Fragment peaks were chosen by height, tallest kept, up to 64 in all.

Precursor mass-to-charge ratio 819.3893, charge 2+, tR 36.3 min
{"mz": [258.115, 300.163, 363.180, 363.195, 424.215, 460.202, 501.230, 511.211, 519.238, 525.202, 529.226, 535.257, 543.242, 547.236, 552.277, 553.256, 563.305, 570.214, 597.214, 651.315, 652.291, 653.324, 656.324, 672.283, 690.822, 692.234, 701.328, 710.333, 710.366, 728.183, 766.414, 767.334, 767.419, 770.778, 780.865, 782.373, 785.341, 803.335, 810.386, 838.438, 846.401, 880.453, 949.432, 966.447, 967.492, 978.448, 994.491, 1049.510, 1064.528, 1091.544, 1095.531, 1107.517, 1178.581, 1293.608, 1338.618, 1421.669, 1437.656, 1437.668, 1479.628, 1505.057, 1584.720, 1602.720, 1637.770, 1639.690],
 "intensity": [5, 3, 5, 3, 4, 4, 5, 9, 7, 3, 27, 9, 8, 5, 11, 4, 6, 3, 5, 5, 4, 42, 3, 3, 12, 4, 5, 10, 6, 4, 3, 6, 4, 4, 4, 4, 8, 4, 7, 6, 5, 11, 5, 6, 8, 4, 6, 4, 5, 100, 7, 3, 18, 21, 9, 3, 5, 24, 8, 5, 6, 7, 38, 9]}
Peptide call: AEVDQEQQFTVDTK - near certain, 99%
Modifications: none; Calculated mass: 1636.7580 Da; Precursor error: +3.7 ppm; Bond coverage: 8 of 13; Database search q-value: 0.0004; Protein match: Filamin B (flnbl, A0A8D0DGS8); Location: 962-975; Observed mass: 1636.764 Da; Order not fixed by the main ion series: A1-E2, D4-Q5, T10-V11, D12-K14
Fragment annotation:
363.18 y3
563.31 y5
710.37 y6
838.44 y7
1095.53 y9
1338.62 y11
1437.67 y12
543.24 b5
672.28 b6
710.33 y12-H2O(2+)
810.39 parent-H2O(2+)
1637.77 parent

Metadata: The digesting enzyme was trypsin. Measurements were performed with timsTOF Pro as the instrument.